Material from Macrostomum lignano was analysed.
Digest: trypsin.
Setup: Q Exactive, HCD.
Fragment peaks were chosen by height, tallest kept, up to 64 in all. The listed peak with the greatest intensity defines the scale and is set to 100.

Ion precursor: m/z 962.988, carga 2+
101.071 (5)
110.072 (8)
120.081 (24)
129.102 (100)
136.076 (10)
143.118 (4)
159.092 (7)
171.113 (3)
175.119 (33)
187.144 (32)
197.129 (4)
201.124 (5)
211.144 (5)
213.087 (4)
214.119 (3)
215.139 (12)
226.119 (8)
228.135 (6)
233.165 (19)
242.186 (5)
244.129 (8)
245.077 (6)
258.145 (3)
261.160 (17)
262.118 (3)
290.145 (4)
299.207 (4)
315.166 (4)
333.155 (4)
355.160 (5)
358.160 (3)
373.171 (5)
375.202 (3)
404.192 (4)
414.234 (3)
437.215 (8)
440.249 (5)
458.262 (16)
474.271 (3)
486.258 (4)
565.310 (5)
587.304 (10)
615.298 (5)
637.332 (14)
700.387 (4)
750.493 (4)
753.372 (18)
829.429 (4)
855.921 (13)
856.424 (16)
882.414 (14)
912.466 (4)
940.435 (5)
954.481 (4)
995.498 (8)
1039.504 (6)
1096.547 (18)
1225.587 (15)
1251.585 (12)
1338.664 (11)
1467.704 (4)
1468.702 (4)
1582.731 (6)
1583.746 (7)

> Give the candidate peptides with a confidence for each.
  TLKDELETIEGMKFDR 99%

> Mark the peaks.
F immonium (120.081), y1 (175.119), a2 (187.144), b2-18 (197.129), b2 (215.139), internal-LK (242.186), internal-KD (244.129), internal-DE (245.077), y2 (290.145), internal-KDE-18 (355.160), internal-DEL (358.160), internal-KDE (373.171), y3 (437.215), b4-18 (440.249), b4 (458.262), internal-LKDE (486.258), y4 (565.310), b5 (587.304), b6 (700.387), y6 (753.372), b7 (829.429), y14^2+ (855.921), y14^2+ isotope (856.424), y7 (882.414), y15^2+ (912.466), precursor-17^2+ (954.481), y8 (995.498), y9 (1096.547), y10 (1225.587), y11 (1338.664), y12 (1467.704), y12 isotope (1468.702), y13 (1582.731), y13 isotope (1583.746)

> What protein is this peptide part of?
Heat shock protein 60 (A0A1I8JF38), residues 209 to 224 (other genes whose proteins hold it: 3).